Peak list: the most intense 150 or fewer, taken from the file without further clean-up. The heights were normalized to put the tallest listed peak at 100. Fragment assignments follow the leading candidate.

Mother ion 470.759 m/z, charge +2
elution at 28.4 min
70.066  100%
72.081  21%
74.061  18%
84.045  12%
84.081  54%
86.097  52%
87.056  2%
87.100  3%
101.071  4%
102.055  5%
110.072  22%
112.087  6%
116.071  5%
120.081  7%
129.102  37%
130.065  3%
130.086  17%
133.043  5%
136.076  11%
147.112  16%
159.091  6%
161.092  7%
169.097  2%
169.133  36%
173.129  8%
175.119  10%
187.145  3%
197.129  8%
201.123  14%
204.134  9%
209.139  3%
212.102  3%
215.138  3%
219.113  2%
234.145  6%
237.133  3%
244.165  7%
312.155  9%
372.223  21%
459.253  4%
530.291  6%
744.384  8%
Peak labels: immonium P 70.066, immonium K-NH3 84.081, y1-H2O 129.102, a2 169.133, y4 372.223, immonium V 72.081, y1-NH3 130.086, y1 147.112, b3 312.155, y2 204.134, y8 744.384, b2 197.129, y6 530.291, y5 459.253, PA internal 169.097
Peptide matches:
- PVDVASPAGK (confident, 99%)
Mods: none
Formula: C41H69N11O14
Theoretical neutral mass: 939.5025 Da
Bonds covered: 7 of 9
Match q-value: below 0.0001
Precursor neutral mass: 939.503 Da
Residues the ladder does not order: P1-V2, P7-A8

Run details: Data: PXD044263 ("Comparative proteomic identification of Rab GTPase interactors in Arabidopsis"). Taxon: Arabidopsis thaliana. Proteins were subjected to digestion with trypsin. Recorded on Q Exactive.